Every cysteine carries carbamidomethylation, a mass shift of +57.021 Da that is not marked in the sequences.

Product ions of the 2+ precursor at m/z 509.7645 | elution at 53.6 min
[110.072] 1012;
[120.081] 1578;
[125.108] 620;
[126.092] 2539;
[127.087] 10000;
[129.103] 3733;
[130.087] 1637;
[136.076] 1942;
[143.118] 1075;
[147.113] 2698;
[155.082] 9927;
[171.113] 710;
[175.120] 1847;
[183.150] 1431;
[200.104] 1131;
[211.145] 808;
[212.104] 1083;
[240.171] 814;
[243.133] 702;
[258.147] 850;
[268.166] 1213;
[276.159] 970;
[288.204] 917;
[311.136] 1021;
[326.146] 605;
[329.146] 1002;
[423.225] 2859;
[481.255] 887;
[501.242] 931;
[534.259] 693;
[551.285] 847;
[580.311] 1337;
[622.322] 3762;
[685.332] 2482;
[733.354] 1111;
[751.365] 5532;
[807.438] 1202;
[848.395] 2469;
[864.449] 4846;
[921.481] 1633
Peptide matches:
1. GPLEAQFEK (confidence 99%)
Mods: none
Elemental formula: C46H71N11O15
Calculated monoisotopic mass: 1017.5131 Da
Explained intensity: 73%
Backbone bonds with an ion: 8 of 8
Protein: Probable methylcrotonoyl-CoA carboxylase beta chain, mitochondrial (101744540, A0A8R1WF65)
Protein positions: 501-509
Measured neutral mass: 1017.514 Da
Order not fixed by the main ion series: none
Explained peaks:
  127.09 a2
  155.08 b2
  751.37 y6
  864.45 y7
  622.32 y5
  129.10 y1-H2O
  423.23 y3
  147.11 y1
  130.09 y1-NH3
  120.08 immonium F
  183.15 int PL-CO
  268.17 b3
  200.10 int AQ
  733.35 y6-H2O
  311.14 int EAQ-H2O
  329.15 int EAQ
  276.16 y2
  481.26 y8^2+
  258.15 y2-H2O
  551.29 y4
  240.17 a3
  211.15 int PL
  243.13 int LE
  534.26 y4-NH3

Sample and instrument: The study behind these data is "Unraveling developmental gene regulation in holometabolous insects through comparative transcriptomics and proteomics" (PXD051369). Sample species: Bombyx mori. The sample: material: whole animal; time: pupa, day 3 post-pupation; stage: pupa. Proteins were subjected to digestion with trypsin. For these measurements the instrument was Orbitrap Exploris 480 and fragmentation was done by HCD.